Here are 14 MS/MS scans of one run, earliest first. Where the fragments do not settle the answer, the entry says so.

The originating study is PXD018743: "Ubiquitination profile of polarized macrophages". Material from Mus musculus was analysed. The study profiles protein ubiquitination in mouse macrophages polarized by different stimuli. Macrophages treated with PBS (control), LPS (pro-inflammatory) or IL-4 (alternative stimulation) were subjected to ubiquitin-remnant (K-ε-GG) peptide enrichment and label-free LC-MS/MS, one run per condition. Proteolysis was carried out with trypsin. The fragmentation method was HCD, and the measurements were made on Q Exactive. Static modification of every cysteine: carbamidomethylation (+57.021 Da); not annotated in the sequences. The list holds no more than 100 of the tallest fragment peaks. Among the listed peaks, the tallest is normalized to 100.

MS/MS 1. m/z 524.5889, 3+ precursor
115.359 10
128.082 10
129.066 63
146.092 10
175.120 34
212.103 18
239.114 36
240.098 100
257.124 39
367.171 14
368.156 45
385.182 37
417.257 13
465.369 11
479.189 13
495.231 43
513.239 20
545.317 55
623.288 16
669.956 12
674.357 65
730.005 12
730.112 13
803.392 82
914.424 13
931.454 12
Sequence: QQQQQQEEQK(+114.04)R
How sure: confident, 99%
Other contenders: none found
Bond coverage: 9 of 10 | Protein: GRB10-interacting GYF protein 1 (Gigyf1, Q99MR1) | Order taken from the database: none
Explained peaks: 240.098 (b2-NH3), 803.392 (y5), 674.357 (y4), 545.317 (y3), 368.156 (b3-NH3), 495.231 (b4-H2O), 257.124 (b2), 385.182 (b3), 239.114 (b2-H2O), 175.120 (y1), 513.239 (b4), 623.288 (b5-H2O), 367.171 (b3-H2O), 417.257 (y2), 914.424 (y6-NH3), 931.454 (y6)

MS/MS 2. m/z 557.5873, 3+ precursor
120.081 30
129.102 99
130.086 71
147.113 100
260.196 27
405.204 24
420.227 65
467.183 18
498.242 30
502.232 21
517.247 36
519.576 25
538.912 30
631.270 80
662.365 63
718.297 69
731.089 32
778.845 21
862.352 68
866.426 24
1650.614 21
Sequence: TERDESSGM(+15.99)K(+114.04)CLK
How sure: confident, 99%
Other contenders: none found
Bond coverage: 8 of 12 | Protein: Phosphatidylinositol 3,4,5-trisphosphate 5-phosphatase 1 (Inpp5d, Q9ES52) | Order taken from the database: T1-E5
Explained peaks: 147.113 (y1), 129.102 (y1-H2O), 631.270 (b5), 130.086 (y1-NH3), 718.297 (b6), 862.352 (b8), 420.227 (y3), 662.365 (y4), 260.196 (y2), 405.204 (y5(2+)), 866.426 (y6)

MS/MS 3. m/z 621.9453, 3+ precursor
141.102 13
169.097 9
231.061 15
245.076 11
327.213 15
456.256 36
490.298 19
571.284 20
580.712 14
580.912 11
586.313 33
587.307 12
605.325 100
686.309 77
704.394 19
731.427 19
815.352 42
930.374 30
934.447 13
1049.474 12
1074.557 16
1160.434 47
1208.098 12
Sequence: RVAEDDEDDDVDTK(+114.04)K
How sure: confident, 98%
Other contenders: none found
Bond coverage: 9 of 14 | Order taken from the database: R1-A3, T13-K15
Explained peaks: 605.325 (y4), 686.309 (b6), 1160.434 (b10), 815.352 (b7), 456.256 (b4), 930.374 (b8), 571.284 (b5), 490.298 (y3), 704.394 (y5), 231.061 (DD internal), 327.213 (b3), 934.447 (y7), 1049.474 (y8), 245.076 (ED internal)

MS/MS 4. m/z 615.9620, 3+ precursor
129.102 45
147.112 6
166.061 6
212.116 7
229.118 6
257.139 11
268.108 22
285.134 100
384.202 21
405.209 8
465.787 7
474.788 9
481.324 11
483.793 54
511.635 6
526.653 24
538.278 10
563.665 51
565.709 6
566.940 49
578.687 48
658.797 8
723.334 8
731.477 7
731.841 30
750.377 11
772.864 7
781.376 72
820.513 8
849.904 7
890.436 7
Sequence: FHVEEEGKGK(+114.04)DASGNK
How sure: leaning, 70%
Other contenders: FHVEEEGK(+114.04)GKDASGNK (doubtful, 20%)
These differ only in where the modification sits.
Protein: Phosphoglycerate kinase 1 (Pgk1, P09411)
Explained peaks (top candidate): 285.134 (b2), 781.376 (y14(2+)), 566.940 (y15(3+)), 129.102 (y1-H2O), 731.841 (y13(2+)), 384.202 (b3), 257.139 (a2), 538.278 (y10(2+)), 723.334 (y13-NH3(2+)), 405.209 (y4), 772.864 (y14-NH3(2+)), 890.436 (y8), 849.904 (y15(2+)), 229.118 (VE internal), 147.112 (y1)

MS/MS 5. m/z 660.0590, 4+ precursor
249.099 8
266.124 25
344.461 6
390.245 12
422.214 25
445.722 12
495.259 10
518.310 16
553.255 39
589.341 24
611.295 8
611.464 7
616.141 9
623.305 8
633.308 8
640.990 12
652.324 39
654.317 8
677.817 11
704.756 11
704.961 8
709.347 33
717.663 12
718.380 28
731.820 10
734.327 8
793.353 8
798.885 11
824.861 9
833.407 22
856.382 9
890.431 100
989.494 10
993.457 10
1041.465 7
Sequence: HQGVMVGM(+15.99)GQK(+114.04)DSYVGDEAQSKR
How sure: confident, 99%
Other contenders: none found
Bond coverage: 15 of 22 | Order taken from the database: H1-Q2, G3-V4, G9-Q10, D12-Y14, S21-R23
Explained peaks: 890.431 (y8), 553.255 (b5), 652.324 (b6), 709.347 (b7), 718.380 (y6), 422.214 (b4), 266.124 (b2), 589.341 (y5), 833.407 (y7), 518.310 (y4), 445.722 (y8(2+)), 390.245 (y3), 798.885 (y13(2+)), 677.817 (y12(2+)), 989.494 (y9), 993.457 (y17(2+)), 495.259 (y9(2+)), 856.382 (b8), 824.861 (b14(2+)), 633.308 (b11-H2O(2+)), 611.295 (y11-H2O(2+)), 734.327 (b13-H2O(2+)), 249.099 (b2-NH3), 1041.465 (b10)

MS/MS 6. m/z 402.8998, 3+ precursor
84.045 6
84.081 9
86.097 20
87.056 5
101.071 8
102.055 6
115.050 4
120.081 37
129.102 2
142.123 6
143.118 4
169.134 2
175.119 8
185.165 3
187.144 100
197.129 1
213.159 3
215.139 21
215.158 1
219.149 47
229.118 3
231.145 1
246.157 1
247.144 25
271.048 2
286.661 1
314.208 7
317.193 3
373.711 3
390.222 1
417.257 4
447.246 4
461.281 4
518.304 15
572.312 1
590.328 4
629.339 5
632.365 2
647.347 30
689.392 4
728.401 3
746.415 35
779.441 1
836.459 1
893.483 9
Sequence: TIVFVETK(+114.04)R
How sure: confident, 99%
Other contenders: none found
Bond coverage: 7 of 8 | Protein: Probable ATP-dependent RNA helicase DDX5 (Ddx5, Q61656) | Order taken from the database: T1-I2
Explained peaks: 187.144 (a2), 219.149 (VF-CO internal), 120.081 (immonium F), 746.415 (y5), 647.347 (y4), 247.144 (VF internal), 215.139 (b2), 86.097 (immonium L/I), 518.304 (y3), 893.483 (y6), 175.119 (y1), 314.208 (b3), 84.045 (immonium E-H2O), 102.055 (immonium E), 629.339 (y4-H2O), 417.257 (y2), 689.392 (b6), 447.246 (y6(2+)), 185.165 (IV-CO internal), 213.159 (IV internal), 229.118 (VE internal), 373.711 (y5(2+)), 728.401 (y5-H2O), 197.129 (b2-H2O)

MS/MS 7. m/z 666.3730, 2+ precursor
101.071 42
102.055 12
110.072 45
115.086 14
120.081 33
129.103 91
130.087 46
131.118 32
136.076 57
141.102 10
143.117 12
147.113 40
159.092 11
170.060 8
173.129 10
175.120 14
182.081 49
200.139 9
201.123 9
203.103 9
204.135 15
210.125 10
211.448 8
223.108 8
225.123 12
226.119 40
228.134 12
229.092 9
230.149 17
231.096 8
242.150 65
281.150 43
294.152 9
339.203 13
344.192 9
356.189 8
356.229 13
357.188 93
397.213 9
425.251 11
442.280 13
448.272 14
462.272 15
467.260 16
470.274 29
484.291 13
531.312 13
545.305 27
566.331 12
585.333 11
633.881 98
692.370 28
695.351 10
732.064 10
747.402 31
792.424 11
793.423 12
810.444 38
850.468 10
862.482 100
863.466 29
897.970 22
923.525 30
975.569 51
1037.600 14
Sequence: GGK(+114.04)IGLFGGAGVGK
How sure: fairly confident, 90%
Other contenders: none found
Bond coverage: 6 of 13 | Protein: ATP synthase F(1) complex catalytic subunit beta, mitochondrial (Atp5f1b, P56480) | Order taken from the database: G1-K3, G5-L6, G8-V12
Explained peaks: 862.482 (y10), 357.188 (b3), 129.103 (y1-H2O), 975.569 (y11), 130.087 (y1-NH3), 147.113 (y1), 120.081 (immonium F), 470.274 (b4), 692.370 (y8), 545.305 (y7), 204.135 (y2), 442.280 (a4), 228.134 (AGV internal)

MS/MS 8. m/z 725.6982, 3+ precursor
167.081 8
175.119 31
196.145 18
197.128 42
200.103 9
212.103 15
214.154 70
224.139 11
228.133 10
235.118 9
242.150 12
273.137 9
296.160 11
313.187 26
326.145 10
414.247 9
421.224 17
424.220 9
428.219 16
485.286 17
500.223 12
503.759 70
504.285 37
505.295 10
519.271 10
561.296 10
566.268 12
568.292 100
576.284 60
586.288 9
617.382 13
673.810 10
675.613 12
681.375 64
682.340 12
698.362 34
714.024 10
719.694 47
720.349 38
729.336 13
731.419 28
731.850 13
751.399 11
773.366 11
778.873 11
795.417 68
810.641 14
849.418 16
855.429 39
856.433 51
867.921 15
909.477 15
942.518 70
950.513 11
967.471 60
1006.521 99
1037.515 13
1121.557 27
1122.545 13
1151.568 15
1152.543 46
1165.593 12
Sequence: QLAQYHAK(+114.04)DPNNLFM(+15.99)VR
How sure: confident, 99%
Other contenders: none found
Bond coverage: 10 of 16 | Protein: 26S proteasome non-ATPase regulatory subunit 2 (Psmd2, Q8VDM4) | Order taken from the database: Q1-L2, Y5-A7, K8-D9, P10-N11, M15-V16
Explained peaks: 568.292 (y4), 1006.521 (y8), 214.154 (a2), 503.759 (y8(2+)), 942.518 (y8-CH4SO), 795.417 (y6), 681.375 (y5), 967.471 (y15(2+)), 576.284 (b9-H2O(2+)), 719.694 (parent-H2O(3+)), 1152.543 (b9-NH3), 175.119 (y1), 731.419 (y6-CH4SO), 313.187 (b3), 421.224 (y3), 212.103 (PN internal), 1151.568 (b9-H2O), 867.921 (y13(2+)), 617.382 (y5-CH4SO), 1037.515 (b8-NH3), 682.340 (y10(2+)), 242.150 (b2), 566.268 (HAK(+114.04)D internal), 500.223 (AQYH internal), 224.139 (b2-H2O), 296.160 (b3-NH3), 228.133 (NL internal), 326.145 (PNN internal), 424.220 (b4-NH3), 200.103 (AQ internal)

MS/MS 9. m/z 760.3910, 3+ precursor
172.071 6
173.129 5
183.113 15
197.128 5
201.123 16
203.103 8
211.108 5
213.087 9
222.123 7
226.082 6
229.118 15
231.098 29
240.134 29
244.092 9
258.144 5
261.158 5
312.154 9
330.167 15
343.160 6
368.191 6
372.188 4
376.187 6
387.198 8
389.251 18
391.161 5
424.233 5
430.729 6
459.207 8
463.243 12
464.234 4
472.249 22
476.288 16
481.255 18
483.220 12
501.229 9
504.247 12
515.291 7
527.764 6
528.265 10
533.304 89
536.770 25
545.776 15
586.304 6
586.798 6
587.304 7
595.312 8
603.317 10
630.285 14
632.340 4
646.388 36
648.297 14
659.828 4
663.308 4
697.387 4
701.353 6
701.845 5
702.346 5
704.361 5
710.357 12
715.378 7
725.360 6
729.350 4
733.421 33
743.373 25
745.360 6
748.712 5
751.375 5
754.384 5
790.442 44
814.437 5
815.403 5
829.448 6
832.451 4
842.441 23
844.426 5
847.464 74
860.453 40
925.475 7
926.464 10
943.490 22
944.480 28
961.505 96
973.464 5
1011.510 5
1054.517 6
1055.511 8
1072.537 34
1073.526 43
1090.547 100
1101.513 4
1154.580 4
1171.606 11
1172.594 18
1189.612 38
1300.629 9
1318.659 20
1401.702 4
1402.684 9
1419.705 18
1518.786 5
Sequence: EKGADFLVTEVENGGSLGSK(+114.04)K
How sure: fairly confident, 95%
Other contenders: none found
Bond coverage: 16 of 20 | Protein: Pyruvate kinase PKM (Pkm, P52480) | Order taken from the database: E1-K2, G3-D5, K20-K21
Explained peaks: 1090.547 (b10), 961.505 (b9), 533.304 (y4), 847.464 (y8), 790.442 (y7), 1073.526 (b10-NH3), 860.453 (b8), 1189.612 (b11), 646.388 (y5), 1072.537 (b10-H2O), 733.421 (y6), 231.098 (TE internal), 240.134 (b2-H2O), 944.480 (b9-NH3), 743.373 (b7-H2O), 536.770 (b10-H2O(2+)), 842.441 (b8-H2O), 472.249 (b9-H2O(2+)), 943.490 (b9-H2O), 1318.659 (b12), 1172.594 (b11-NH3), 1419.705 (y13), 389.251 (y2), 481.255 (b9(2+)), 476.288 (y3), 201.123 (VT internal), 330.167 (VTE internal), 183.113 (VT-H2O internal), 229.118 (EV internal), 545.776 (b10(2+)), 630.285 (b6-H2O), 648.297 (b6), 710.357 (y13(2+)), 483.220 (b5-H2O), 1171.606 (b11-H2O), 1402.684 (y13-NH3), 1300.629 (b12-H2O), 312.154 (VTE-H2O internal), 213.087 (TE-H2O internal), 501.229 (b5), 244.092 (EN internal), 595.312 (b11(2+)), 203.103 (TE-CO internal), 387.198 (GSK(+114.04) internal), 459.207 (TEVE internal), 587.304 (b11-NH3(2+)+i), 515.291 (y4-H2O), 701.353 (y13-H2O(2+)), 226.082 (EN-H2O internal), 430.729 (b8(2+)), 172.071 (NG internal), 376.187 (DFL internal), 829.448 (y8-H2O), 586.798 (b11-NH3(2+)), 368.191 (b4-H2O), 343.160 (VEN internal), 745.360 (b14(2+)), 586.304 (b11-H2O(2+)), 424.233 (y8(2+)), 173.129 (VT-CO internal), 702.346 (y13-NH3(2+)+i), 391.161 (GADF internal), 754.384 (parent-H2O(3+)), 751.375 (y14-NH3(2+)), 1518.786 (y14), 701.845 (y13-NH3(2+)), 1011.510 (y19(2+)), 211.108 (EV-H2O internal), 258.144 (b2), 261.158 (FL internal), 832.451 (a8), 659.828 (b12(2+)), 372.188 (b7-H2O(2+)), 1401.702 (y13-H2O)

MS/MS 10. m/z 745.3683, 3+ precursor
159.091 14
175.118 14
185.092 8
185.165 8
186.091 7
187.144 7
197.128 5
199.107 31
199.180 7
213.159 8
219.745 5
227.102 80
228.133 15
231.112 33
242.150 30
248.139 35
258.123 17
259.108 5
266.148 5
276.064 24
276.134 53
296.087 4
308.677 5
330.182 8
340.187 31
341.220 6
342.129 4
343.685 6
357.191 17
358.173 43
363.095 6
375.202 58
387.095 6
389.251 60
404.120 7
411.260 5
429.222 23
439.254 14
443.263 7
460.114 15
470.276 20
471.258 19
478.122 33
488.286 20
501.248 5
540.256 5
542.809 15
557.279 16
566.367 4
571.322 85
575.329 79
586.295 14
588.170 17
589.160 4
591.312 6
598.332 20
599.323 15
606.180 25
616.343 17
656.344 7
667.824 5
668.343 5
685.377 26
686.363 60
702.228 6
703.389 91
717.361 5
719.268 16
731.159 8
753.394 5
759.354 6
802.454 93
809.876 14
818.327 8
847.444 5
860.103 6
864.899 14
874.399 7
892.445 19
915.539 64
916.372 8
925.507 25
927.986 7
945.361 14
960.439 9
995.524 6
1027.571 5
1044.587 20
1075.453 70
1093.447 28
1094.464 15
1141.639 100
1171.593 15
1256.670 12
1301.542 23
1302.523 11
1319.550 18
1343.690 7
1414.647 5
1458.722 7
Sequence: QFVLQCDSDPELVQWK(+114.04)K
How sure: fairly confident, 95%
Other contenders: none found
Bond coverage: 14 of 16 | Protein: Beta-adrenergic receptor kinase 1 (Grk2, Q99MK8) | Order taken from the database: Q1-F2, K16-K17
Explained peaks: 1141.639 (y8), 802.454 (y5), 703.389 (y4), 571.322 (y8(2+)), 227.102 (PE internal), 575.329 (y3), 1075.453 (b9-H2O), 915.539 (y6), 686.363 (y4-NH3), 389.251 (y2), 375.202 (b3), 276.134 (b2), 358.173 (b3-NH3), 248.139 (a2), 478.122 (CDSD internal), 340.187 (PEL internal), 199.107 (PE-CO internal), 242.150 (LQ internal), 1093.447 (b9), 685.377 (y4-H2O), 276.064 (CD internal), 429.222 (WK(+114.04) internal), 1301.542 (b11-H2O), 598.332 (b5-H2O), 470.276 (b4-H2O), 488.286 (b4), 1044.587 (y7), 471.258 (b4-NH3), 1319.550 (b11), 357.191 (b3-H2O), 258.123 (b2-H2O), 616.343 (b5), 557.279 (QWK(+114.04) internal), 599.323 (b5-NH3), 228.133 (VQ internal), 159.091 (immonium W), 864.899 (y13-H2O(2+)), 809.876 (y12(2+)), 439.254 (PELV internal), 1256.670 (y9), 1302.523 (b11-NH3), 185.165 (VL-CO internal), 213.159 (VL internal), 1343.690 (y10), 404.120 (QCD internal), 1458.722 (y11), 759.354 (b6-NH3), 343.685 (y4-NH3(2+)), 363.095 (CDS internal), 341.220 (VLQ internal), 259.108 (b2-NH3), 753.394 (PELVQW internal), 1414.647 (b12-H2O), 501.248 (VLQC internal), 342.129 (DPE internal)

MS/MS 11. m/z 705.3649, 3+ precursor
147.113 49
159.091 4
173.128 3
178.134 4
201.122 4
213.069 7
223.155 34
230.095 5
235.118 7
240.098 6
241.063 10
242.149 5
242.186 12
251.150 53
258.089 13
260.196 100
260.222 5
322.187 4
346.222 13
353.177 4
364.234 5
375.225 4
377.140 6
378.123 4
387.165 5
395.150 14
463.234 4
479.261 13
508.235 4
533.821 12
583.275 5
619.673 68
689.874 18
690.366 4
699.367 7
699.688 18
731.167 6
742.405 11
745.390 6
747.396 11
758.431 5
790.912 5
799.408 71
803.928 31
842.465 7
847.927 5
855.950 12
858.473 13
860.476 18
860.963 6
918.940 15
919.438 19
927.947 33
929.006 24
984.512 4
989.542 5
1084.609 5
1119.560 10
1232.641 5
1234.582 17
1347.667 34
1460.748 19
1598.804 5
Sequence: CPHLLDFFK(+114.04)VRPDDLK
How sure: confident, 99%
Other contenders: none found
Bond coverage: 10 of 15 | Protein: Neutrophil cytosol factor 1 (Ncf1, Q09014) | Order taken from the database: C1-P2, V10-D13
Explained peaks: 260.196 (y2), 619.673 (y14(3+)), 251.150 (HL internal), 147.113 (y1), 223.155 (HL-CO internal), 927.947 (b14(2+)), 803.928 (y12(2+)), 929.006 (y14(2+)), 919.438 (b14-NH3(2+)), 689.874 (y10(2+)), 860.476 (y13(2+)), 699.688 (parent-NH3(3+)), 918.940 (b14-H2O(2+)), 395.150 (b3), 258.089 (b2), 479.261 (HLLD internal), 242.186 (y2-H2O), 747.396 (y11(2+)), 699.367 (parent-H2O(3+)), 235.118 (PH internal), 842.465 (y7), 377.140 (b3-H2O), 1084.609 (y8), 364.234 (HLL internal), 230.095 (a2), 984.512 (b15(2+)), 508.235 (b4), 375.225 (y3)

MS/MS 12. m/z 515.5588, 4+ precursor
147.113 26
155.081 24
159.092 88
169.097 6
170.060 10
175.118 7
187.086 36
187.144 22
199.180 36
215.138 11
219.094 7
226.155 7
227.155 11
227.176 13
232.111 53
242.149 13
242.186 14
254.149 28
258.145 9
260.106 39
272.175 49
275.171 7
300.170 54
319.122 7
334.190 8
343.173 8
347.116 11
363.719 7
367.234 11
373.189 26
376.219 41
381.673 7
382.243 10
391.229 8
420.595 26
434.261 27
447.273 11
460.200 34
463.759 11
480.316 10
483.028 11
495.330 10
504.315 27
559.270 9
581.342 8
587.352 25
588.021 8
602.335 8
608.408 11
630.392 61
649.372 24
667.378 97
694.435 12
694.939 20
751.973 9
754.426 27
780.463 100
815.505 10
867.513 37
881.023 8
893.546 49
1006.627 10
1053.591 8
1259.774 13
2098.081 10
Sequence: LWCVLKPGVLLIYKTQK
How sure: confident, 99%
Other contenders: none found
Bond coverage: 14 of 16 | Protein: Oxysterol-binding protein-related protein 8 (Osbpl8, B9EJ86) | Order taken from the database: P7-V9
Explained peaks: 780.463 (y6), 667.378 (y5), 159.092 (immonium W), 630.392 (y11(2+)), 300.170 (b2), 232.111 (CV-CO internal), 272.175 (a2), 893.546 (y7), 376.219 (y3), 260.106 (CV internal), 199.180 (LL-CO internal), 460.200 (b3), 254.149 (PGV internal), 504.315 (y4), 147.113 (y1), 373.189 (CVL internal), 420.595 (y11(3+)), 587.352 (y15(3+)), 155.081 (PG internal), 649.372 (y16(3+)), 242.186 (LK internal), 227.176 (LL internal), 1259.774 (y11), 694.435 (y12(2+)), 347.116 (WC internal), 447.273 (y7(2+)), 367.234 (PGVL internal), 382.243 (KPGV internal), 480.316 (PGVLL internal), 1006.627 (y8), 559.270 (b4), 258.145 (y2-NH3), 1053.591 (b9), 334.190 (y5(2+)), 226.155 (KP internal), 275.171 (y2), 319.122 (WC-CO internal)

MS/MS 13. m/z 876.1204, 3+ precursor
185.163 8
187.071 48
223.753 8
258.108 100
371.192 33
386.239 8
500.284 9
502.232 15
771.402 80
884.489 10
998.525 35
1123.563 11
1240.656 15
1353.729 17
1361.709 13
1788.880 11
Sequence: DAALMVTNDGATILK(+114.04)NIGVDNPAAK
How sure: fairly confident, 90%
Other contenders: none found
Bond coverage: 11 of 24 | Protein: T-complex protein 1 subunit beta (Cct2, P80314) | Order taken from the database: D1-A2, V6-I13, G18-D20, P22-K25
Explained peaks: 258.108 (b3), 771.402 (y8), 187.071 (b2), 998.525 (y10), 371.192 (b4), 1353.729 (y12), 502.232 (b5), 1240.656 (y11), 884.489 (y9), 500.284 (y5), 386.239 (y4)

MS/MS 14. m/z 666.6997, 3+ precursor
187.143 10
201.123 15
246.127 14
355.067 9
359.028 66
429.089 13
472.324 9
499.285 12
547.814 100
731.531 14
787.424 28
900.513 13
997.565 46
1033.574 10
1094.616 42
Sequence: CIAK(+114.04)AFVPPLAEDLLAR
How sure: fairly confident, 90%
Other contenders: none found
Bond coverage: 5 of 16 | Protein: Arf-GAP with Rho-GAP domain, ANK repeat and PH domain-containing protein 1 (Arap1, Q4LDD4) | Order taken from the database: C1-V7, A11-D13, L14-R17
Explained peaks: 547.814 (y10(2+)), 997.565 (y9), 1094.616 (y10), 787.424 (y7), 246.127 (a2), 900.513 (y8), 499.285 (y9(2+)), 472.324 (y4)